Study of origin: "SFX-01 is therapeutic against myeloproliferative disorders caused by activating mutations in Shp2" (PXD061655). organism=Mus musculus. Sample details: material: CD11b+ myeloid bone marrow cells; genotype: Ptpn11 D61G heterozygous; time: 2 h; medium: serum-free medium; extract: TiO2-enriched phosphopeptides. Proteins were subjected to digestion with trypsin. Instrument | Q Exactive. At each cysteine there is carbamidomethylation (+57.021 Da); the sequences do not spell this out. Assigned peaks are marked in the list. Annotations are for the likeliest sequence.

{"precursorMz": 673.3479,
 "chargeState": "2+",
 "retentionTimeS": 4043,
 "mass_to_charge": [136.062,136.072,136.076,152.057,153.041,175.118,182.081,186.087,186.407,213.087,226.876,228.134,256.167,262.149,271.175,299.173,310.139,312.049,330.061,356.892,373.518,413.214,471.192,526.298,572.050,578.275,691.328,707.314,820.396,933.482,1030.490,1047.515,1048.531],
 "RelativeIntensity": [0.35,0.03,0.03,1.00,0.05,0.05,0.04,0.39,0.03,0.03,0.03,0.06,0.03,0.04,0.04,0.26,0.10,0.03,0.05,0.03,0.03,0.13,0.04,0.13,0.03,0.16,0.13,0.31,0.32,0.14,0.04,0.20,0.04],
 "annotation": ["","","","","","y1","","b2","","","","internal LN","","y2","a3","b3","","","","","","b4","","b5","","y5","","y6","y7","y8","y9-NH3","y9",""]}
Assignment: [Carbamyl]-AALNLLECGVSR
Estimated probability: 90%
Modified residues: carbamylation on the N-terminus | Calculated monoisotopic mass: 1344.6820 Da | Mass error: -0.5 ppm | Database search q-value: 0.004 | Protein: Peptidoglycan recognition protein 1 (Pglyrp1, O88593) | Protein positions: 134-145 | Taxon: Mus musculus | Observed mass: 1344.681 Da